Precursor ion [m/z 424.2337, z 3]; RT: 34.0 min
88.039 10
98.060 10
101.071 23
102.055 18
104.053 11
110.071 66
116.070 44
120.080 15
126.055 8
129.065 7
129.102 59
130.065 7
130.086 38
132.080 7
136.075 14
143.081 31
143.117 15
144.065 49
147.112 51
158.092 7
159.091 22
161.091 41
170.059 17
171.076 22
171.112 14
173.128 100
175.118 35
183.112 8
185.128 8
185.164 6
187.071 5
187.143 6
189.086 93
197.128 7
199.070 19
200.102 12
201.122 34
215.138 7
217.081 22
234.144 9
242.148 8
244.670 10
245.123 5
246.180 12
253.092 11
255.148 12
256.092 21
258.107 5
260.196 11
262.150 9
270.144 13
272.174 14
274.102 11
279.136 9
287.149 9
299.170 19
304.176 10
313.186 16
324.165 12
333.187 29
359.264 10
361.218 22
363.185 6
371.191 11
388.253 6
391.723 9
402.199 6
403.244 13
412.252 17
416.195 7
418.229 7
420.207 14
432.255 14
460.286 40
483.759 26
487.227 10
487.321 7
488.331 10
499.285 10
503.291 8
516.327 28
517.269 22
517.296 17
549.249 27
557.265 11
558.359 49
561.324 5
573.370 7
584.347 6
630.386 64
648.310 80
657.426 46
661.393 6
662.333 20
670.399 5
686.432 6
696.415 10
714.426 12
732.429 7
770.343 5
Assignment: FRVLPTHDASK
Confidence: 99%
Lower-ranked matches: none
Calculated monoisotopic mass: 1269.6830 Da | Precursor error: -2.9 ppm | Bonds covered: 8 of 10 | Species: Sparus aurata
Fragment annotation:
imm D 88.04
imm H 110.07
imm F 120.08
y1-H2O 129.10
y1-NH3 130.09
y1 147.11
y2 234.14
y5^2 279.14
b2-NH3 287.15
b2 304.18
y4-H2O 402.20
b3 403.24
precursor-H2O^3 418.23
y4 420.21
b8^2 483.76
a4 488.33
b4 516.33
y5 557.27
a6 686.43
b6-H2O 696.42
b6 714.43
Likely also present: SVHYPGEAVGTR (3+), giving y1 175.12, b3 324.17, y3 333.19, y4 432.26, b4 487.23, y5 503.29, b7 770.34

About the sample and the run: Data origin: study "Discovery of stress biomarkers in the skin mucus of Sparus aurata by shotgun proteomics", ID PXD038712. The biological material was derived from Sparus aurata. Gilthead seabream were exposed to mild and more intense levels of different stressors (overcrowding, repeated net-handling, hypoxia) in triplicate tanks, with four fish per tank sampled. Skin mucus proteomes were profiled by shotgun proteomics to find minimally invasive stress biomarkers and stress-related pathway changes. Recorded for this sample: material: skin mucus; treatment: hypoxia. The digestion used trypsin. Note that the instrument was Q Exactive.